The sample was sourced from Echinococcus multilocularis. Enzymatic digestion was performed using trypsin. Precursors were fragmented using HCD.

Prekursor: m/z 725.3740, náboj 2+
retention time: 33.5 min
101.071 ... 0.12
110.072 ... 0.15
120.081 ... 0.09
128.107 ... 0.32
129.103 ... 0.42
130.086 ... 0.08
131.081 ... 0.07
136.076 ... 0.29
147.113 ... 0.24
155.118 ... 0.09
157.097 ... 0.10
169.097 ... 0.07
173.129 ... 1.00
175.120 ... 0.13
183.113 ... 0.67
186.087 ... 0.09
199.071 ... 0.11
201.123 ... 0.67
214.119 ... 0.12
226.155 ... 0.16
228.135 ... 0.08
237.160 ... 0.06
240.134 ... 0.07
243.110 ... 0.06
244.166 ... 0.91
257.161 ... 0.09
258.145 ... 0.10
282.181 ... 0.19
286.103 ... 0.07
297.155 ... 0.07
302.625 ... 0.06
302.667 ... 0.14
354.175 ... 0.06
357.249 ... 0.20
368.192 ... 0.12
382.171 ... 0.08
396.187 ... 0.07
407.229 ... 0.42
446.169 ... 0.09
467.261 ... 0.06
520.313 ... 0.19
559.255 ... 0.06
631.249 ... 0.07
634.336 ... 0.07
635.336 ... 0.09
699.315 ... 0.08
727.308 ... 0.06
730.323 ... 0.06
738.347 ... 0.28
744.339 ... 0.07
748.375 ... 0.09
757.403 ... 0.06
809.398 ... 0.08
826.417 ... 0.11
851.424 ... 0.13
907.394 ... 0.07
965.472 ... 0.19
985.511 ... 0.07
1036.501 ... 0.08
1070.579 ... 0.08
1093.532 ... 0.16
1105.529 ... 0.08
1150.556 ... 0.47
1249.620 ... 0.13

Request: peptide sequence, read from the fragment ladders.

The uncharged mass of the precursor at m/z 725.3740 (2+) is 1448.733 Da.

Here is the y series, read from the C-terminus and starting from water plus a proton (19.018):
y1 147.113: +128.095 = K
y2 244.166: +97.053 = P
y3 407.229: +163.063 = Y
y4 520.313: +113.084 = L/I
y5 635.336: +115.023 = D
y6 738.347: +103.011 = C
y7 851.424: +113.077 = L/I
y8 965.472: +114.048 = N
y9 1036.501: +71.029 = A
y10 1093.532: +57.031 = G
y11 1150.556: +57.024 = G
y12 1249.620: +99.064 = V
Delta (MH+ - last y): 200.12 = a gap that may be L/I + S, or T + V (this step gives no order)

Putting the steps together: [200.12 Da]VGGANLCDLYPK. This is not a full sequence. Leu and Ile weigh the same, so both are written L.

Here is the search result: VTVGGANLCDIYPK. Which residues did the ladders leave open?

Gap 200.12 -> VT (200.116)
Its calculated mass is 1448.733 Da, and the precursor gives 1448.733.

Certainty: 99%
Ions assigned:
  129.10 y1-H2O
  130.09 y1-NH3
  136.08 Imm-Y
  147.11 y1
  157.10 internal VG
  173.13 a2
  183.11 b2-H2O
  186.09 internal AN
  201.12 b2
  214.12 internal VGG
  226.16 y2-H2O
  228.14 internal NL
  240.13 internal TVG-H2O
  243.11 internal GAN
  244.17 y2
  258.15 internal TVG
  282.18 b3-H2O
  407.23 y3
  446.17 internal NLCD
  467.26 b6-H2O
  520.31 y4
  635.34 y5
  738.35 y6
  851.42 y7
  965.47 y8
  1036.50 y9
  1093.53 y10
  1150.56 y11
  1249.62 y12